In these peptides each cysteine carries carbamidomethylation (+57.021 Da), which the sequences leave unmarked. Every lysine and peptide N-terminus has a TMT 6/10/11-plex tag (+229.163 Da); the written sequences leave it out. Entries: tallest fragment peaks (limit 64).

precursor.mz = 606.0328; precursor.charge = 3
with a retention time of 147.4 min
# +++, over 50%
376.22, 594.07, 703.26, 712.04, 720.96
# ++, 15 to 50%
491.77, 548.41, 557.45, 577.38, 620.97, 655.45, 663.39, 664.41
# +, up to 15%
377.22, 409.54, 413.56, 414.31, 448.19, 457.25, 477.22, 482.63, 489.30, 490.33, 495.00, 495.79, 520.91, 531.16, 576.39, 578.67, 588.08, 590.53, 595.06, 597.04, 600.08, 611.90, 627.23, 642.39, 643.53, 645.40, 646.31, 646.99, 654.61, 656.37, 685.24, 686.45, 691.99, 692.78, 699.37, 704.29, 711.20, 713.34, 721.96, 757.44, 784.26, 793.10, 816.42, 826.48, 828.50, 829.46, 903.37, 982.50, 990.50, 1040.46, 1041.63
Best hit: VSIIDAPDISSLK
Posterior probability: 99%
Modified residues: only the fixed ones | Calculated monoisotopic mass: 1815.0759 Da | Backbone bonds with an ion: 8 of 12 | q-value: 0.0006 | From protein: GTPase IMAP family member 8 (GIMAP8, Q8ND71) | Protein positions: 298-310 | Taxon: Homo sapiens | Order not shown by the fragments: V1-I4, P7-D8
Assigned peaks:
376.22 → y1
377.22 → y1 M+1
489.30 → y2
490.33 → y2 M+1
576.39 → y3
577.38 → b9(2+)
588.08 → y9(2+)
600.08 → precursor-H2O(3+)
620.97 → b10(2+)
642.39 → b4
645.40 → y4-H2O
655.45 → b11-H2O(2+)
663.39 → y4
712.04 → b12-H2O(2+)
720.96 → b12(2+)
757.44 → b5
828.50 → b6
829.46 → b6 M+1
1040.46 → b8
1041.63 → b8 M+1

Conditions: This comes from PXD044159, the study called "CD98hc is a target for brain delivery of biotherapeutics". The sample comes from Homo sapiens. Proteolysis: trypsin. Spectra from Orbitrap Fusion, fragmentation method CID. MS2 resolution: low (0.5 m/z tolerance).